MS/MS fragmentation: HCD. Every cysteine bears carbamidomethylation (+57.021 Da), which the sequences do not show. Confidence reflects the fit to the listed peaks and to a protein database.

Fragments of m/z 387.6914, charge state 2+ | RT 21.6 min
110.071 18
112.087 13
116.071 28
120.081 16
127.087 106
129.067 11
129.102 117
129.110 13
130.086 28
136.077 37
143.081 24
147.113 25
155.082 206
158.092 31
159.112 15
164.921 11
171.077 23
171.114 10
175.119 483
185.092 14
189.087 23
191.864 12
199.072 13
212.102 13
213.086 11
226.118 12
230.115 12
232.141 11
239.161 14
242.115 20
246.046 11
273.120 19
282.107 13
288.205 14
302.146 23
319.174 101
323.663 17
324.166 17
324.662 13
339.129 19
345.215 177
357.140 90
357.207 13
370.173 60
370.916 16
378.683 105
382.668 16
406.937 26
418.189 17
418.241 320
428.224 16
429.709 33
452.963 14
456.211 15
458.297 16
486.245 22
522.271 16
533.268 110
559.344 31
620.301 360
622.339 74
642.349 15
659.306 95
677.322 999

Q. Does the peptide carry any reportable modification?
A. Nope.

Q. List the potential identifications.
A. PGSDVSGR
Estimated confidence: high, 99%

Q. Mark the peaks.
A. imm R-17 at 112.087; a2 at 127.087; b2 at 155.082; y1-17 at 158.092; y1 at 175.119; y2 at 232.141; b3 at 242.115; y3-17 at 302.146; y3 at 319.174; b4-18 at 339.129; b4 at 357.140; parent-18^2 at 378.683; y4 at 418.241; b5 at 456.211; y5 at 533.268; y6 at 620.301; y7-18 at 659.306; y7 at 677.322

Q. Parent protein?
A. F-box only protein 28 (FBXO28, Q9NVF7), residues 224 to 231.

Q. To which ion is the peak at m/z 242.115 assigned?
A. m/z 242.115 is b3: the first 3 residues (PGS), charge 1+.